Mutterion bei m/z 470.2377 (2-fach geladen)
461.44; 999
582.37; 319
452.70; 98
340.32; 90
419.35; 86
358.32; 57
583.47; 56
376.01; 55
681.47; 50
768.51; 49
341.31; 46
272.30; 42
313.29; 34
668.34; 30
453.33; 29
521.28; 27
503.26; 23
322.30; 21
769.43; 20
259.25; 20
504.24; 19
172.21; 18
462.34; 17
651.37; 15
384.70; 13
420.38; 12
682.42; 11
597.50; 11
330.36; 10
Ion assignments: p-H2O^2+ at 461.44, y4 at 582.37, b4-H2O at 340.32, y3 at 419.35, b4 at 358.32, y4 isotope at 583.47, y5 at 681.47, y6 at 768.51, y2 at 272.30, b6 at 668.34, b5 at 521.28, b5-H2O at 503.26, y6 isotope at 769.43, b3 at 259.25, b2 at 172.21, b6-NH3 at 651.37, y3 isotope at 420.38, y5 isotope at 682.42
Assignment: GNSVYFPR
Conf.: 0.99
Modified residues: none
Chemical formula: C43H62N12O12
Mass error: -0.2 ppm
Explained intensity: 85%
Backbone bonds with an ion: 5 of 7

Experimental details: The study covers Bathymodiolus thermophilus and Bathymodiolus azoricus. Sample conditions: material: gill tissue. Digestion of the proteins employed trypsin. MS2 resolution: low (0.5 m/z tolerance).